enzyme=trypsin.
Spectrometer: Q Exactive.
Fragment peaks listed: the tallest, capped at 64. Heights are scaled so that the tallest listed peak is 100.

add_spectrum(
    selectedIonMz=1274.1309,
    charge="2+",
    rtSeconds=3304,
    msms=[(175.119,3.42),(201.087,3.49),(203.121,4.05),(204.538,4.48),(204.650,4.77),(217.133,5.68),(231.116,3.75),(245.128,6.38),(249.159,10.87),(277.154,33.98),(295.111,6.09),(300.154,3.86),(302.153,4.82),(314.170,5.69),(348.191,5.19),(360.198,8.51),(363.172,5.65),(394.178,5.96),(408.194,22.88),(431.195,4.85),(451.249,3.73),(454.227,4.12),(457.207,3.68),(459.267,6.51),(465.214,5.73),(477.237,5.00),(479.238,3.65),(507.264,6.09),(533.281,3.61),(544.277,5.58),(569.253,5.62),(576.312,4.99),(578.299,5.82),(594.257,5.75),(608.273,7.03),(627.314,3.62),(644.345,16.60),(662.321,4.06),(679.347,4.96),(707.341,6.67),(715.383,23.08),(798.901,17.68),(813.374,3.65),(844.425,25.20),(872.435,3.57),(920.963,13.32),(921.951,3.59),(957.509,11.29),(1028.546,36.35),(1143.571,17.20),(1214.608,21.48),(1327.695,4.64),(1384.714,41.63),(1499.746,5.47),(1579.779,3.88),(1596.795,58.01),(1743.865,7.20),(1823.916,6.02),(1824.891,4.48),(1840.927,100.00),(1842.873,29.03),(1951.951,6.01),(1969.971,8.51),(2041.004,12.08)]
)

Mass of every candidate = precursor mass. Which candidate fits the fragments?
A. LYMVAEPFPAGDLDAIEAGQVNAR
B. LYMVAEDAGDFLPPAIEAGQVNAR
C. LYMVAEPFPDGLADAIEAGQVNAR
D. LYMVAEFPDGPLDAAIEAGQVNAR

Result: C, LYMVAEPFPDGLADAIEAGQVNAR. Per candidate, the matched b and y ions number 23 for A, 17 for B, 26 for C and 21 for D.

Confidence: 99%
Fragment assignments: y1+ at 175.12 | internal-AE at 201.09 | internal-MV-CO at 203.12 | internal-PF-CO at 217.13 | internal-MV at 231.12 | internal-PF at 245.13 | a2+ at 249.16 | b2+ at 277.15 | internal-YM at 295.11 | internal-VAE at 300.15 | internal-MVA at 302.15 | internal-AIE at 314.17 | y3+ at 360.20 | internal-YMV at 394.18 | b3+ at 408.19 | internal-MVAE at 431.20 | internal-PDGLA at 454.23 | internal-PFPD at 457.21 | y4+ at 459.27 | internal-YMVA at 465.21 | b4+ at 507.26 | internal-PDGLAD at 569.25 | b5+ at 578.30 | y6-NH3+ at 627.31 | y6+ at 644.35 | a6+ at 679.35 | b6+ at 707.34 | y7+ at 715.38 | y16++ at 798.90 | y8+ at 844.43 | y17++ at 872.44 | y18++ at 920.96 | y9+ at 957.51 | y10+ at 1028.55 | y11+ at 1143.57 | y12+ at 1214.61 | y13+ at 1327.70 | y14+ at 1384.71 | y15+ at 1499.75 | y16-NH3+ at 1579.78 | y16+ at 1596.80 | y17+ at 1743.87 | y18+ at 1840.93 | y19-H2O+ at 1951.95 | y19+ at 1969.97 | y20+ at 2041.00